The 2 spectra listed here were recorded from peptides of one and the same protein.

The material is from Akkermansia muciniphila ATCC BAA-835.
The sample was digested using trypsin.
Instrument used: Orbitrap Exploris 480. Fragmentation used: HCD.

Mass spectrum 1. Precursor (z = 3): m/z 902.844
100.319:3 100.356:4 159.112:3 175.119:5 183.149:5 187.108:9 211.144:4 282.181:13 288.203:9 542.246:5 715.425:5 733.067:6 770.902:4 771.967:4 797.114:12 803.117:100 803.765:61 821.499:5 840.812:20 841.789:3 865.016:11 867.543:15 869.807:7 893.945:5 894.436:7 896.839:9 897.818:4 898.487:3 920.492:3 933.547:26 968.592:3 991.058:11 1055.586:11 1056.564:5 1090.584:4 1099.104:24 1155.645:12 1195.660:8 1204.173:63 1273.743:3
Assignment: VSLPLSEDHSVLRPAHTPGLIAAAVR
P(correct): 99%
Close rivals: n/a
Explained peaks:
100.319 3 unknown
100.356 4 unknown
159.112 3 a2
175.119 5 y1
183.149 5 internal-LP-CO
187.108 9 b2
211.144 4 internal-LP
282.181 13 b3-H2O
288.203 9 unknown
542.246 5 internal-PLSED
715.425 5 y14²⁺
733.067 6 unknown
770.902 4 unknown
771.967 4 y15²⁺
797.114 12 unknown
803.117 100 y23³⁺
803.765 61 unknown
821.499 5 y16²⁺
840.812 20 y24³⁺
841.789 3 unknown
865.016 11 y17²⁺
867.543 15 y9
869.807 7 unknown
893.945 5 unknown
894.436 7 unknown
896.839 9 precursor-H2O³⁺
897.818 4 unknown
898.487 3 unknown
920.492 3 b17²⁺
933.547 26 y18²⁺
968.592 3 y10
991.058 11 y19²⁺
1055.586 11 y20²⁺
1056.564 5 unknown
1090.584 4 y21-NH3²⁺
1099.104 24 y21²⁺
1155.645 12 y22²⁺
1195.660 8 y23-NH3²⁺
1204.173 63 y23²⁺
1273.743 3 y13

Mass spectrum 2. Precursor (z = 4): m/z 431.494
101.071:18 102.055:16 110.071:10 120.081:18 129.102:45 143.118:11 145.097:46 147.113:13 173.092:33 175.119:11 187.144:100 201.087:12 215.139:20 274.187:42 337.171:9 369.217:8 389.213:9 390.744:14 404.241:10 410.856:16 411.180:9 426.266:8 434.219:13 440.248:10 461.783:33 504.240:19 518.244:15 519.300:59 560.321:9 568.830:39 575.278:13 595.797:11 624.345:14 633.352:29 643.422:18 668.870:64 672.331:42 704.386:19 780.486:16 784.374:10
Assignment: TLTAAEVDAAHQRVLK
P(correct): 99%
Close rivals: n/a
Explained peaks:
101.071 18 Q immonium
102.055 16 E immonium
110.071 10 H immonium
120.081 18 unknown
129.102 45 y1-H2O
143.118 11 unknown
145.097 46 internal-TA-CO
147.113 13 y1
173.092 33 internal-TA
175.119 11 unknown
187.144 100 a2
201.087 12 internal-AE
215.139 20 b2
274.187 42 unknown
337.171 9 unknown
369.217 8 b4-H2O
389.213 9 unknown
390.744 14 y6²⁺
404.241 10 unknown
410.856 16 unknown
411.180 9 unknown
426.266 8 y7²⁺
434.219 13 unknown
440.248 10 b5-H2O
461.783 33 y8²⁺
504.240 19 unknown
518.244 15 unknown
519.300 59 y9²⁺
560.321 9 y10-NH3²⁺
568.830 39 y10²⁺
575.278 13 unknown
595.797 11 b12-H2O²⁺
624.345 14 y11-H2O²⁺
633.352 29 y11²⁺
643.422 18 y5
668.870 64 y12²⁺
672.331 42 unknown
704.386 19 y13²⁺
780.486 16 y6
784.374 10 unknown

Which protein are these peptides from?
Phenylalanine--tRNA ligase beta subunit (pheT, B2UP38).

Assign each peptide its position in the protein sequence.
VSLPLSEDHSVLRPAHTPGLIAAAVR (576-601), TLTAAEVDAAHQRVLK (812-827).

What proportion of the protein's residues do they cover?
Coverage 5% (42/839 residues).